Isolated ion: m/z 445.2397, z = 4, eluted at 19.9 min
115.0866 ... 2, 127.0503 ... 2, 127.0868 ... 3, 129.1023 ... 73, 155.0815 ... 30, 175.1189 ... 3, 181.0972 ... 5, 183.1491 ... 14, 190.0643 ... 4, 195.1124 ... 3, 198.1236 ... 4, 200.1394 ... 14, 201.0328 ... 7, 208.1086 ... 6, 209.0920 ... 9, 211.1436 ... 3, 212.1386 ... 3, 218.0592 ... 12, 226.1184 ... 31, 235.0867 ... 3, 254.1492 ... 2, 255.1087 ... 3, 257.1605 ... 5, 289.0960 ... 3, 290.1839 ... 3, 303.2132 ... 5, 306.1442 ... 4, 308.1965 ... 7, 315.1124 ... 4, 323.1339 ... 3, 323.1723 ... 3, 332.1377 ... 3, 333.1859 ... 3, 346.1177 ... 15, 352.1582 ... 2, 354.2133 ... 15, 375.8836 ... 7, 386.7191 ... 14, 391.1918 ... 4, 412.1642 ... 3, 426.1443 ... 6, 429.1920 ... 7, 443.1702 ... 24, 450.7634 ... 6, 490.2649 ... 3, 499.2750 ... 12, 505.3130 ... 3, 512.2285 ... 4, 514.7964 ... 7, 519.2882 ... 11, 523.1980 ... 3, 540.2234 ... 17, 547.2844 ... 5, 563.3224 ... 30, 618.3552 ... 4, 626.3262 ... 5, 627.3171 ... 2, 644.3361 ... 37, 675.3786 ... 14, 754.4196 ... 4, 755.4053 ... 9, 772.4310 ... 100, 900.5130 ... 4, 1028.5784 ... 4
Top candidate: GC[+57.0215]QPPLPGAKPGVSERK
How sure: confident, 99%
Alternative assignments: none
Mods: carbamidomethylation on C2; Formula: C76H128N24O23S; Share of listed intensity explained: 78%; Bonds covered: 12 of 16; Residues whose order the peaks leave open: G1-C2, G8-A9, S14-E15, R16-K17
Fragment annotation:
mz,ion
303.2132,y2
519.2882,y4
618.3552,y5
675.3786,y6
772.4310,y7
386.7191,y7²⁺
450.7634,y8²⁺
1028.5784,y10
514.7964,y10²⁺
563.3224,y11²⁺
375.8836,y11³⁺
218.0592,b2
346.1177,b3
443.1702,b4
540.2234,b5
129.1023,y1-H2O
754.4196,y7-H2O
755.4053,y7-NH3
426.1443,b4-NH3
523.1980,b5-NH3
190.0643,a2
512.2285,a5
127.0868,internal PG-CO
155.0815,internal PG
183.1491,internal PL-CO
195.1124,internal PP
198.1236,internal QP-CO
200.1394,internal AK
211.1436,internal PL
226.1184,internal QP
254.1492,internal PGV
257.1605,internal GAK
289.0960,internal C[+57.0215]Q
308.1965,internal PPL
323.1723,internal QPP
354.2133,internal PGAK
626.3262,internal PGVSER

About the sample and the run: Sample conditions: run type: standard. Frag. method: HCD. No biological sample was used; the peptides were synthesised.